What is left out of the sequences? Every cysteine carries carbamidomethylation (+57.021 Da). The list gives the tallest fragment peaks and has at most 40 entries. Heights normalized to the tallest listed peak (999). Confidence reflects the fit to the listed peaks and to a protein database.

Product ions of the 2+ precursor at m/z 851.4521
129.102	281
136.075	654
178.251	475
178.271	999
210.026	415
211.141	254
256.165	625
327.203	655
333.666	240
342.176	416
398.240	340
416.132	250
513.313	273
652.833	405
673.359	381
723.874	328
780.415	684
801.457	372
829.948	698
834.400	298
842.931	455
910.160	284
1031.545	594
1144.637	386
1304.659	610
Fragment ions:
y(14)(2+) 780.415
b(3) 327.203
b(2) 256.165
y(11) 1304.659
y(9) 1031.545
precursor-NH3(2+) 842.931
y(11)(2+) 652.833
y(10) 1144.637
y(6) 673.359
y(7) 801.457
b(4) 398.240
y(13)(2+) 723.874
Suggested sequence: (carb)-VLAACLTEKGAEQLR, probability 85%; another sequence or form, probability 15%
Elemental formula: C71H124N22O24S; Calculated monoisotopic mass: 1700.8880 Da; Mass error: +1.0 ppm; Explained intensity: 51%; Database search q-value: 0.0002

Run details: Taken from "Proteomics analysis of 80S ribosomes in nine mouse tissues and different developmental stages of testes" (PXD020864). The sample analysed here came from Mus musculus. Experimental condition: material: liver; time: adult; extract: 80S ribosome (monosome) proteins. Protein digestion was performed with trypsin. MS instrument: Orbitrap Fusion Lumos | fragmentation: HCD.